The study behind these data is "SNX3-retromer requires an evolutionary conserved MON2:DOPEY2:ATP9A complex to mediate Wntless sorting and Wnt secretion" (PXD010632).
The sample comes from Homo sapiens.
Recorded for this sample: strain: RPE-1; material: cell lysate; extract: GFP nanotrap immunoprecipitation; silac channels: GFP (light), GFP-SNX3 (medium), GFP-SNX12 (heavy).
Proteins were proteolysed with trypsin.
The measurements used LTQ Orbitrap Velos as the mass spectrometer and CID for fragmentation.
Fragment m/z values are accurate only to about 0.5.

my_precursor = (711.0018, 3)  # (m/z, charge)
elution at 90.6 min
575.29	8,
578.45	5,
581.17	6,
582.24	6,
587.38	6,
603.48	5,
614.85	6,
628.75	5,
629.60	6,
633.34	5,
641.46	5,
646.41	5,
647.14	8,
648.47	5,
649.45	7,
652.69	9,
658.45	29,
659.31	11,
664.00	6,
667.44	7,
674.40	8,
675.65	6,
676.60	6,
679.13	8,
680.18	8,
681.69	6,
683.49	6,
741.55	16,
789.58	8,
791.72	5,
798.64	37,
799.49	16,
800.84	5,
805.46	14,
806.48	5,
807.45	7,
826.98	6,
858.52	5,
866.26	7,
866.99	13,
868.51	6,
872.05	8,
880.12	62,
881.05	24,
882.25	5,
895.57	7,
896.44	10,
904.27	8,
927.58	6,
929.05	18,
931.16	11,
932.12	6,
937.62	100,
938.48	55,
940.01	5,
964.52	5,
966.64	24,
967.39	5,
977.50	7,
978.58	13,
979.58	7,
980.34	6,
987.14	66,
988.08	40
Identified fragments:
575.29: y9^2 or y4-17
658.45: y16^3
741.55: y12^2
798.64: y13^2
807.45: y6
880.12: y14^2
937.62: y15^2
987.14: y16^2
Proposed peptide: SAVDYNTC(cam)AGVWSQDK(+8)WK(+8), probability 75%
Neutral mass: 2129.984 Da